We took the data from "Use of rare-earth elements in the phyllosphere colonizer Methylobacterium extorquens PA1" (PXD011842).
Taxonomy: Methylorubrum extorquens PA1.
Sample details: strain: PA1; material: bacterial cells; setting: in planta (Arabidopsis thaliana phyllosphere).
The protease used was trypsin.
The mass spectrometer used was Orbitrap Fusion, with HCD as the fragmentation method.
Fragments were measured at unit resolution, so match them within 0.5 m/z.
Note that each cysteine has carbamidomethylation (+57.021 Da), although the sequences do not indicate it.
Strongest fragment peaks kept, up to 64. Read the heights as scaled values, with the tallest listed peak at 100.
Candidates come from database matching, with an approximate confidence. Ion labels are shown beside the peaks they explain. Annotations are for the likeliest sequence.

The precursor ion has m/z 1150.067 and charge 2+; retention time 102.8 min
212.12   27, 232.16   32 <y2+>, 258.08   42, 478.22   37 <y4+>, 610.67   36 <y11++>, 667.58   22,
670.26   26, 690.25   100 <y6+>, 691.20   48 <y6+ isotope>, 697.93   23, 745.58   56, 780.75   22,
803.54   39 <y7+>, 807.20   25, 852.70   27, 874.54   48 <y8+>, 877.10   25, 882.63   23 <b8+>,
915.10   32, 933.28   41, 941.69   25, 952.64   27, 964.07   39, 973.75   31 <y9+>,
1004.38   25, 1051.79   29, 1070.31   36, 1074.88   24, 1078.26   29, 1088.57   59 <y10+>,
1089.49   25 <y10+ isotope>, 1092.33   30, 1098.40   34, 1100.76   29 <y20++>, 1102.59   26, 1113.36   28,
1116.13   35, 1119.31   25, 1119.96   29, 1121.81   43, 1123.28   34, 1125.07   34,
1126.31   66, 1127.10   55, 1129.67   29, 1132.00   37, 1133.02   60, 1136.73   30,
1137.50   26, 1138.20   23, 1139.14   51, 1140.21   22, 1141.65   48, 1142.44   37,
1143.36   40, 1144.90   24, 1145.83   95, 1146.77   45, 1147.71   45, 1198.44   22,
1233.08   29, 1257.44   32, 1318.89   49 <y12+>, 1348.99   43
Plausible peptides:
1. VTQEPVDLVVMDVALPDMDGR (near certain)
PTMs: none; Chemical formula: C98H163N25O34S2; Theoretical neutral mass: 2298.1236 Da; Protein's organism: Methylorubrum extorquens; Residues whose order the peaks leave open: T2-L8, P16-D17, M18-D19, G20-R21